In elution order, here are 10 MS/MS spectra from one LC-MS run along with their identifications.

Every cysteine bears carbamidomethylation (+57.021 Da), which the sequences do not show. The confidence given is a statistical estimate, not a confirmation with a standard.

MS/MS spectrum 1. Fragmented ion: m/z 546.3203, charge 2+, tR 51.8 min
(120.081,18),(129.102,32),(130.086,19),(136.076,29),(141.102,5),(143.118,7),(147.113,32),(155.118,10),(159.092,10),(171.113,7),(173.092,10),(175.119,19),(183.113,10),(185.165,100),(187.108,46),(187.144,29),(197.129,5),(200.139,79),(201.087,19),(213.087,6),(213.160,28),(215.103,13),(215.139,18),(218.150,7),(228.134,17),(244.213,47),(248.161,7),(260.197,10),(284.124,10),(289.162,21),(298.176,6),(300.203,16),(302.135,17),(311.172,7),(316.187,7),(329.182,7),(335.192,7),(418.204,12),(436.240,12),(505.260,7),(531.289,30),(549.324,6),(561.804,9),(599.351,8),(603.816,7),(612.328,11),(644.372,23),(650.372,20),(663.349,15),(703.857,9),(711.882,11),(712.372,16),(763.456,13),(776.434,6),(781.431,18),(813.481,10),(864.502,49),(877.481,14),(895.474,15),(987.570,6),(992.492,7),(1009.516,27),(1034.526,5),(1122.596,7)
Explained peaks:
- y1 +K, 147.113
- y2 +T, 248.161
- y3 +S, 335.192
- y4 +T, 436.240
- y5 +I, 549.324
- y6 +T, 650.372
- y7 +I, 763.456
- y8 +T, 864.502
- b2 +NI, 228.134
- b3 +T, 329.182
- y1-H2O, 129.102
- y1-NH3, 130.086
- b3-H2O, 311.172
- a2, 200.139
- internal TIT-H2O, 298.176
- internal TIT, 316.187
First choice: NITITITSTK
Confidence: 99%
Not ruled out: none close
Error: +2.4 ppm
Cleavages seen: 8 of 9
Order taken from the database: N1-I2
Further peaks fit a co-eluting peptide: IVAETLNNHILENR, 3+, precursor 545.97. Ions: y1 175.119, b2 213.160, y2 289.162, y3 418.204, y4 531.289, y5 644.372, y6 781.431, y7 895.474, y8 1009.516, y9 1122.596

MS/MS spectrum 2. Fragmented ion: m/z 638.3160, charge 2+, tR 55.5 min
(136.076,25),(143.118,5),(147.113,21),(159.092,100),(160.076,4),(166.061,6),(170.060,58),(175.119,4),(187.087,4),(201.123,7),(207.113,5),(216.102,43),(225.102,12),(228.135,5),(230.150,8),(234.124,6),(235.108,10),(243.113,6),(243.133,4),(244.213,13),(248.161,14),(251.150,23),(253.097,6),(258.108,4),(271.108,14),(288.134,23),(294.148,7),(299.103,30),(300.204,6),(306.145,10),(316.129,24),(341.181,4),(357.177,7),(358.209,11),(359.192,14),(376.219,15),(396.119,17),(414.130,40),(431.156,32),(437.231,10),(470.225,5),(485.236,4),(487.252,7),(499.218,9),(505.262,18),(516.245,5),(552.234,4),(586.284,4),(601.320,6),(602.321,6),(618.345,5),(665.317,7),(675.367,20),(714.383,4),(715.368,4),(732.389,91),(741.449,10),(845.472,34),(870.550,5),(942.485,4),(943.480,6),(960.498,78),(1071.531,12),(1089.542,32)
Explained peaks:
- y1 +K, 147.113
- y2 +T, 248.161
- y3 +Q, 376.219
- y4 +E, 505.262
- y5 +L, 618.345
- y6 +G, 675.367
- y7 +G, 732.389
- y8 +I, 845.472
- y9 +D, 960.498
- y10 +E, 1089.542
- b2 +WE, 316.129
- b3 +D, 431.156
- y2-H2O, 230.150
- y3-H2O, 358.209
- y3-NH3, 359.192
- y4-H2O, 487.252
- y5-NH3, 601.320
- y7-H2O, 714.383
- y7-NH3, 715.368
- y9-H2O, 942.485
- y9-NH3, 943.480
- y10-H2O, 1071.531
- a2, 288.134
- internal IGG, 228.135
- internal LE, 243.133
- internal EQ, 258.108
- internal GGLE, 357.177
- immonium W, 159.092
First choice: WEDIGGLEQTK
Confidence: 99%
Not ruled out: none close
Error: +2.5 ppm
Cleavages seen: 10 of 10
Order taken from the database: none

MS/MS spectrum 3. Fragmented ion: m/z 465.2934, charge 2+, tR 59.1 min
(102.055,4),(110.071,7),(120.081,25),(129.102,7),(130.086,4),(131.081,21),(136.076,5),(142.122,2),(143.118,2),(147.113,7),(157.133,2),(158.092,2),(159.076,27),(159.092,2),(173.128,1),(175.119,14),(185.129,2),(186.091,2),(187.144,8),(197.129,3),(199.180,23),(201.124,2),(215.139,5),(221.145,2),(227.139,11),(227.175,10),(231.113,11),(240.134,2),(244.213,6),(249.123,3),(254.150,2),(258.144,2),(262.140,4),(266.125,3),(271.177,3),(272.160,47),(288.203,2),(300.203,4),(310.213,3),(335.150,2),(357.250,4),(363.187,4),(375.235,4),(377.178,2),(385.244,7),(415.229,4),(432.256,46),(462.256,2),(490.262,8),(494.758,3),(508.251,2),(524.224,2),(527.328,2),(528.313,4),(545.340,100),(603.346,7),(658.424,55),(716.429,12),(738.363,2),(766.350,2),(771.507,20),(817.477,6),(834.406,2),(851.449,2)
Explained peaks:
- y1 +R, 175.119
- y2 +I, 288.203
- y3 +S, 375.235
- y4 +G, 432.256
- y5 +I, 545.340
- y6 +I, 658.424
- y7 +L, 771.507
- b2 +SA, 159.076
- b3 +L, 272.160
- b4 +I, 385.244
- y1-NH3, 158.092
- y2-NH3, 271.177
- y4-NH3, 415.229
- y5-H2O, 527.328
- y5-NH3, 528.313
- b3-H2O, 254.150
- a2, 131.081
- a4, 357.250
- internal AL-CO, 157.133
- internal SI-CO, 173.128
- internal AL, 185.129
- internal LI-CO, 199.180
- internal SI, 201.124
- internal LI, 227.175
- internal IGS-H2O, 240.134
- internal IGS, 258.144
First choice: SALIIGSIR
Confidence: 99%
Not ruled out: none close
Error: +1.8 ppm
Cleavages seen: 7 of 8
Order taken from the database: S1-A2

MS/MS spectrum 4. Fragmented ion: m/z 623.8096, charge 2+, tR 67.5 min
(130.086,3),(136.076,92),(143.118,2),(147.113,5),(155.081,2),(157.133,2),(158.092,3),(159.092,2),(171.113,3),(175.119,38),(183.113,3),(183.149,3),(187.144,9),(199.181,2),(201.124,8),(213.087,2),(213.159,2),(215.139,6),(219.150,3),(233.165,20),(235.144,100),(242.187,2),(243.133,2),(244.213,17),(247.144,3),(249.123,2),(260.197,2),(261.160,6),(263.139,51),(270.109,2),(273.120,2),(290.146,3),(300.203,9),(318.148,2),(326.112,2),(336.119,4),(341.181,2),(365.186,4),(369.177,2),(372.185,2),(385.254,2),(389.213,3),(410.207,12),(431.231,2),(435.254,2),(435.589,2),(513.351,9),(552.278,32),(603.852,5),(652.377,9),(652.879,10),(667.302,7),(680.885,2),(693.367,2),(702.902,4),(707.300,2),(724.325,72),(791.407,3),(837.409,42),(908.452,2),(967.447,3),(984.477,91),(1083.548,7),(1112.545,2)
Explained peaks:
- y1 +R, 175.119
- y2 +D, 290.146
- y3 +V, 389.213
- y4 +Y, 552.278
- y5 +D, 667.302
- y6 +G, 724.325
- y7 +L, 837.409
- y8 +F, 984.477
- y9 +V, 1083.548
- b2 +YV, 263.139
- b3 +F, 410.207
- y1-NH3, 158.092
- y2-NH3, 273.120
- y3-NH3, 372.185
- y6-NH3, 707.300
- y8-NH3, 967.447
- a2, 235.144
- internal LG-CO, 143.118
- internal LG, 171.113
- internal VF-CO, 219.150
- internal FL-CO, 233.165
- internal VF, 247.144
- internal FL, 261.160
- internal GDY, 336.119
- immonium Y, 136.076
First choice: YVFLGDYVDR
Confidence: 99%
Not ruled out: none close
Error: +1.3 ppm
Cleavages seen: 9 of 9
Order taken from the database: none

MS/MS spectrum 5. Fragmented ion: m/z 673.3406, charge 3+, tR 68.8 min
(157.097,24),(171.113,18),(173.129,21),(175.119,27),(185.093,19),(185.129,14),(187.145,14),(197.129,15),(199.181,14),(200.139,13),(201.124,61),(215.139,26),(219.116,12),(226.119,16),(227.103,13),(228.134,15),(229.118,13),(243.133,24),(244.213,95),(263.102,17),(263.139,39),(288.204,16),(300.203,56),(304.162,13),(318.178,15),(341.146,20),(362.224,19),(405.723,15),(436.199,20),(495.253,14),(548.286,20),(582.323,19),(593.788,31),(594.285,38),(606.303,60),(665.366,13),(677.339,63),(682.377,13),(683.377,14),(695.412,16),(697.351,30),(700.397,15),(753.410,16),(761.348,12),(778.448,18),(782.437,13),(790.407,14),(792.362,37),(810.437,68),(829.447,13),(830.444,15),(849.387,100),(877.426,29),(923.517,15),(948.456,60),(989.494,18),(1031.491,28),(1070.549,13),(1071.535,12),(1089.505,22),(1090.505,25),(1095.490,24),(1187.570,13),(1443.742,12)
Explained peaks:
- y1 +R, 175.119
- y3 +TC, 436.199
- y5 +GL, 606.303
- y6 +A, 677.339
- y7 +D, 792.362
- y8 +G, 849.387
- y9 +V, 948.456
- y10 +M[+15.9949], 1095.490
- b2 +DI, 229.118
- b6, 697.351
- b7 +I, 810.437
- b7^2, 405.723
- b8 +L, 923.517
- b9 +M[+15.9949], 1070.549
- y10-CH4SO, 1031.491
- a2, 201.124
- a7, 782.437
- internal PEN, 341.146
First choice: DIKPENILM[+15.9949]VGDAGLTCR
Confidence: 99%
Not ruled out: none close
Error: +1.3 ppm
Cleavages seen: 11 of 17
Order taken from the database: D1-I2, K3-N6, G14-L15, T16-C17

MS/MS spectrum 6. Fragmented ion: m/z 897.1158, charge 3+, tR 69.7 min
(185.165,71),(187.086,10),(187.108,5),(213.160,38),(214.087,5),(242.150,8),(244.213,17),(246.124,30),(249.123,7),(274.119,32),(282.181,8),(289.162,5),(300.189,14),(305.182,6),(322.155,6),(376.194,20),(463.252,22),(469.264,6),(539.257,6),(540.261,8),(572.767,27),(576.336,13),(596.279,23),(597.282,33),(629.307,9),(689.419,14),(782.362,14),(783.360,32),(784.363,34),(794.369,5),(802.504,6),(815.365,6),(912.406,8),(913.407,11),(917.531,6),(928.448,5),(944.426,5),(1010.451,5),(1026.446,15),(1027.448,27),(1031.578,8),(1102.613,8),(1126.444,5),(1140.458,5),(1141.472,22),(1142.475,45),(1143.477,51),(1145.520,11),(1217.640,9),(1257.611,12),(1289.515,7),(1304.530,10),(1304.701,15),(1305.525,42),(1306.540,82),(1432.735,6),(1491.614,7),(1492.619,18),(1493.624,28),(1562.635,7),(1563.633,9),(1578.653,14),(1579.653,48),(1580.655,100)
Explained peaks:
- y3 +TGK, 305.182
- y5 +GT, 463.252
- y6 +L, 576.336
- y7 +L, 689.419
- y8 +I, 802.504
- y9 +D, 917.531
- y10 +N, 1031.578
- y11 +A, 1102.613
- y12 +D, 1217.640
- y14 +QS, 1432.735
- b5, 629.307
- b7 +GE, 815.365
- b8 +I, 928.448
- b10^2 +TD, 572.767
- b11 +I, 1257.611
- b14^2 +QSD, 794.369
- b17^2 +AND, 944.426
- y2-NH3, 187.108
- a2, 249.123
First choice: FESHKGEITDIQSDANDILLGTTGK
Confidence: 99%
Not ruled out: none close
Error: +0.5 ppm
Cleavages seen: 14 of 24
Order taken from the database: F1-K5, G6-E7, T9-D10, Q12-S13, G21-T22, T23-K25

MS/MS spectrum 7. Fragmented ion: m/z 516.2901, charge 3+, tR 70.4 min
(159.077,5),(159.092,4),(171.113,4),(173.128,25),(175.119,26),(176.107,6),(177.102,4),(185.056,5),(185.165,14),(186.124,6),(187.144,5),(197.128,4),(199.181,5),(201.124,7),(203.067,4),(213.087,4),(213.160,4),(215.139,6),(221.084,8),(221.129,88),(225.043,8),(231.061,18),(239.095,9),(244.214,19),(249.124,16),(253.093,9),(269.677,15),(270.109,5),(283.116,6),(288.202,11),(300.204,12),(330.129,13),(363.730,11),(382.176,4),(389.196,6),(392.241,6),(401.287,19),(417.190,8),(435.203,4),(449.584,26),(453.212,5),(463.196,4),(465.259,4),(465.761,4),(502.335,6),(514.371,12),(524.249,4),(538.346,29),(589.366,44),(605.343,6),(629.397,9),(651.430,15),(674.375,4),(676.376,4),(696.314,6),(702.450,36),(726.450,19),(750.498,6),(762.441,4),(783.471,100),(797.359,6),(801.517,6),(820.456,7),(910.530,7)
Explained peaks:
- y1 +R, 175.119
- y2 +I, 288.202
- y3 +I, 401.287
- y4 +H, 538.346
- y4^2, 269.677
- y5 +L, 651.430
- y6 +V, 750.498
- y7 +C, 910.530
- y10^2 +DAL, 605.343
- y11^3 +H, 449.584
- b2 +SL, 201.124
- b4 +HD, 453.212
- b5 +A, 524.249
- b7 +LC, 797.359
- b4-H2O, 435.203
- a2, 173.128
First choice: SLHDALCVLHIIR
Confidence: 99%
Not ruled out: none close
Error: +2.3 ppm
Cleavages seen: 11 of 12
Order taken from the database: S1-L2

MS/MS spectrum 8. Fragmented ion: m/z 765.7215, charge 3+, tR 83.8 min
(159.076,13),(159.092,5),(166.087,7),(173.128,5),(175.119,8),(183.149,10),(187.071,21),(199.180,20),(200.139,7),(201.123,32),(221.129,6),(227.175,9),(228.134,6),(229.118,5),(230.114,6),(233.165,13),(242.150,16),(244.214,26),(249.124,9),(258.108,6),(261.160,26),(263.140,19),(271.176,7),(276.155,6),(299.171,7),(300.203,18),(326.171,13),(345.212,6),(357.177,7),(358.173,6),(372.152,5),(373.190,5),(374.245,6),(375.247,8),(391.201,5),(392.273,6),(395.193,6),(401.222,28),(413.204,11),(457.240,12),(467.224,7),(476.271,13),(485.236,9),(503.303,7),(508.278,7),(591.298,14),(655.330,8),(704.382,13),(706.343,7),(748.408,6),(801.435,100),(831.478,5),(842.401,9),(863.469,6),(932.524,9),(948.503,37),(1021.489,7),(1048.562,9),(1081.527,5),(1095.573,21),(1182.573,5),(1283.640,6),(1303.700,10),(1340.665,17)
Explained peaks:
- y2 +EK, 276.155
- y4 +SI, 476.271
- y5 +D, 591.298
- y6 +L, 704.382
- y7 +P, 801.435
- y7^2, 401.222
- y8 +F, 948.503
- y9 +F, 1095.573
- y11 +ST, 1283.640
- y12 +G, 1340.665
- b2 +GE, 187.071
- b3 +A, 258.108
- b5 +GG, 372.152
- b6 +I, 485.236
- b9 +TQQ, 842.401
- b6-H2O, 467.224
- b12-H2O, 1081.527
- b13-H2O, 1182.573
- a2, 159.076
- a3, 230.114
- a6, 457.240
- internal SI-CO, 173.128
- internal SI, 201.123
- internal TF-CO, 221.129
- internal GGI, 228.134
- internal LD, 229.118
- internal QI, 242.150
- internal TF, 249.124
- internal QIG, 299.171
- internal PLD, 326.171
- internal TQQ, 358.173
- internal PLDS, 413.204
- internal PLDSIE, 655.330
First choice: GEAGGITQQIGSTFFPLDSIEK
Confidence: 99%
Not ruled out: none close
Error: -0.2 ppm
Cleavages seen: 14 of 21
Order taken from the database: G1-E2, T7-Q9, S12-T13, S19-I20, E21-K22

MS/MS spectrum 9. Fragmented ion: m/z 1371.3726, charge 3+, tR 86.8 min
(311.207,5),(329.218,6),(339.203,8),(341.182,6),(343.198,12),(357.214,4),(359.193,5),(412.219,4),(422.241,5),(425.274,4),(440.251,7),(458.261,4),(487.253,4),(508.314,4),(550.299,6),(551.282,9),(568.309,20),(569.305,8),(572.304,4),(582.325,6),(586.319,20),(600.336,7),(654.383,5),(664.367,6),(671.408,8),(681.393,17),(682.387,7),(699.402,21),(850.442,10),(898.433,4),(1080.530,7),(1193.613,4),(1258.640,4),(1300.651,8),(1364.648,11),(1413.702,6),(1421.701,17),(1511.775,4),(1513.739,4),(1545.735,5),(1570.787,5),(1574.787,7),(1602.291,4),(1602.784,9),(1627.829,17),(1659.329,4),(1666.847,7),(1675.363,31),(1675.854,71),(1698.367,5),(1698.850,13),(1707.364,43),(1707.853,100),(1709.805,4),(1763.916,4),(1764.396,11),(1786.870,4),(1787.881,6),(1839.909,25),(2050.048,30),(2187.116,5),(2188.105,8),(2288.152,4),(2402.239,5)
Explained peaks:
- y7, 850.442
- y9 +TE, 1080.530
- y10 +I, 1193.613
- y12 +GY, 1413.702
- y14 +LT, 1627.829
- y16 +PD, 1839.909
- y18 +PI, 2050.048
- y19 +H, 2187.116
- y20 +T, 2288.152
- y22^2 +DI, 1258.640
- y25^2 +PND, 1421.701
- y27^2 +TM[+15.9949], 1545.735
- y28^2 +L, 1602.291
- y30^2 +PI, 1707.364
- b4, 357.214
- b5 +T, 458.261
- b6 +Q, 586.319
- b7 +I, 699.402
- y24-NH3^2, 1364.648
- y27-CH4SO^2, 1513.739
- y30-NH3^2, 1698.850
- b4-H2O, 339.203
- b5-H2O, 440.251
- b6-H2O, 568.309
- b7-H2O, 681.393
- a4, 329.218
- a7, 671.408
- internal ITQ, 343.198
- internal GSIT, 359.193
- internal PILT, 425.274
- y28^2 isotope, 1602.784
- y30^2 isotope, 1707.853
- y19 isotope, 2188.105
First choice: VGSITQIPILTM[+15.9949]PNDDITHPIPDLTGYITEGQIYVDR
Confidence: 90%
Not ruled out: none close
Error: +3.3 ppm
Cleavages seen: 17 of 36
Order taken from the database: V1-I4, P8-I9, T11-M12, P13-D15, D16-I17, P20-I21, P22-D23, L24-T25, G26-Y27, T29-E30, G31-R37

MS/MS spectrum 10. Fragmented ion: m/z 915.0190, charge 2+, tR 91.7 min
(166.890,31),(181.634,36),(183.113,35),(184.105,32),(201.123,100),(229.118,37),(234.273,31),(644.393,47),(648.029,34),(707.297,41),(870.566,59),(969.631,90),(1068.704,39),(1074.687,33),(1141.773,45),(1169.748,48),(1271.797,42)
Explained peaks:
- y6, 644.393
- y8 +IL, 870.566
- y9 +V, 969.631
- y10 +V, 1068.704
- y11 +T, 1169.748
- b2 +EV, 229.118
- a2, 201.123
First choice: EVGDGTTTVVILAAELLK
Confidence: 90%
Not ruled out: none close
Error: +2.2 ppm
Cleavages seen: 6 of 17
Order taken from the database: E1-V2, G3-T7, A13-K18

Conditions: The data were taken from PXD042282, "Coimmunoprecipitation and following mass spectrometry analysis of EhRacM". The material is from Entamoeba histolytica HM-1:IMSS. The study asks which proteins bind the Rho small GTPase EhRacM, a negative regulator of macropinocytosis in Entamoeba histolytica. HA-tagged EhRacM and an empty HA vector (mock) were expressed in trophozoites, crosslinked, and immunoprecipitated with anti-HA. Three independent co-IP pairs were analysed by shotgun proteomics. Conditions of this sample: strain: HM-1:IMSS; material: trophozoites; genotype: HA-EhRacM overexpression; treatment: DSP crosslinking; medium: BIS medium; extract: anti-HA co-immunoprecipitation eluate. The digestion used trypsin. The measurements were made on Orbitrap Fusion Lumos.